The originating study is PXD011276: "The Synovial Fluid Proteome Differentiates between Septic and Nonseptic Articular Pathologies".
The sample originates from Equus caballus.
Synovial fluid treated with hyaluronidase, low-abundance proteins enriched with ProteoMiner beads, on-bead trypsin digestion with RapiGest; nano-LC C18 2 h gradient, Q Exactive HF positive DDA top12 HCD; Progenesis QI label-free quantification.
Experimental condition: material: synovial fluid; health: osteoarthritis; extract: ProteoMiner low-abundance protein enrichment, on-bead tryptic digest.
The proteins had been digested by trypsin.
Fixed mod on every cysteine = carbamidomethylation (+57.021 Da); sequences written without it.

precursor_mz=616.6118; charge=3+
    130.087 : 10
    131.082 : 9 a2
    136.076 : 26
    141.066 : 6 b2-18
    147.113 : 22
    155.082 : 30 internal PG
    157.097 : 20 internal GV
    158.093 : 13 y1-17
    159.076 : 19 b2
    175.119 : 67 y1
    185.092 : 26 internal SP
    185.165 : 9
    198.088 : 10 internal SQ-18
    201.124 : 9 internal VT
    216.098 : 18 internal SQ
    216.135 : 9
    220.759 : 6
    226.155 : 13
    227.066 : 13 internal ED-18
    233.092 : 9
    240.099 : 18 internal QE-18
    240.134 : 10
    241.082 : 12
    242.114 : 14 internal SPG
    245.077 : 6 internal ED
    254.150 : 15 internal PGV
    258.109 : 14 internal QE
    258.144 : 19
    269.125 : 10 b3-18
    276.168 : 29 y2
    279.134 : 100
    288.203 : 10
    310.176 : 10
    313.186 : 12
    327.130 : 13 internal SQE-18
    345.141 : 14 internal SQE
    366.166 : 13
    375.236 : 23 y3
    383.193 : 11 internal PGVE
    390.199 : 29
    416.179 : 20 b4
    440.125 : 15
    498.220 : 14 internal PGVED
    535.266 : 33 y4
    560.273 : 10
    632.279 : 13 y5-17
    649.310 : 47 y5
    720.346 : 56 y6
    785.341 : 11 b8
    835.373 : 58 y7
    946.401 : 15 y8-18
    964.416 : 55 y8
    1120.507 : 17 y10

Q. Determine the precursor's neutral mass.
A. M = (m/z − 1.00728) × 3 = 1846.814 Da.

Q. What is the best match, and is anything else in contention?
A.
#1 ASQEQSPGVEDANCVTR - confident, 99%

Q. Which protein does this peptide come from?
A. Ceruloplasmin (CP, F6PQ46), residues 160 to 176.

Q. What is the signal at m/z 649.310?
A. The peak at m/z 649.310 belongs to y5, i.e. the last 5 residues (NCVTR), charge 1+.